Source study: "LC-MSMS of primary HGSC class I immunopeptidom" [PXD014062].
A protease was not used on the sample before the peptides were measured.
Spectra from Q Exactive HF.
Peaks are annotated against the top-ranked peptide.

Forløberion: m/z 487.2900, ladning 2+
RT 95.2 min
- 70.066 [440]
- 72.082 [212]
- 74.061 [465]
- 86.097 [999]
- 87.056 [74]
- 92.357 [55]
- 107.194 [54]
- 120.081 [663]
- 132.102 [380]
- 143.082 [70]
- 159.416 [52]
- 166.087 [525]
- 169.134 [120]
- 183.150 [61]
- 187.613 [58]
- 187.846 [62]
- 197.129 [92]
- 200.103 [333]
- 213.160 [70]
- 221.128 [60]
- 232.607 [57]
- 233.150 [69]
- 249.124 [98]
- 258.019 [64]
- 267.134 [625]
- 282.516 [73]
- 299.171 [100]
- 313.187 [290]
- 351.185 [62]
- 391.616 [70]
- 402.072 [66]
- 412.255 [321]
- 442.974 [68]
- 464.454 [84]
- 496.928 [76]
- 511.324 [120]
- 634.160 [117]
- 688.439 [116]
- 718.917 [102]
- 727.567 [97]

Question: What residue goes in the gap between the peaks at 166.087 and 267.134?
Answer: The step is 101.047; threonine (T) has residue mass 101.048 and matches it.

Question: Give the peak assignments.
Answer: {"y1 +F": 166.087, "y2 +T": 267.134, "b2 +AQ": 200.103, "b3 +I": 313.187, "b4 +V": 412.255, "b5 +V": 511.324, "y2-18": 249.124, "internal-VP-28": 169.134, "internal-VP": 197.129, "internal-IV": 213.160, "P immonium": 70.066, "V immonium": 72.082, "T immonium": 74.061, "L/I immonium": 86.097, "F immonium": 120.081}

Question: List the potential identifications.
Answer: AQIVVPVTF
Estimated confidence: 99%

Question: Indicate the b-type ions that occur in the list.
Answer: b2, b3, b4 and b5.

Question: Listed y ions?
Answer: y1 and y2.

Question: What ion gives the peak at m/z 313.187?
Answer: The peak at m/z 313.187 is assigned to b3, which represents the first 3 residues (AQI), charge 1+.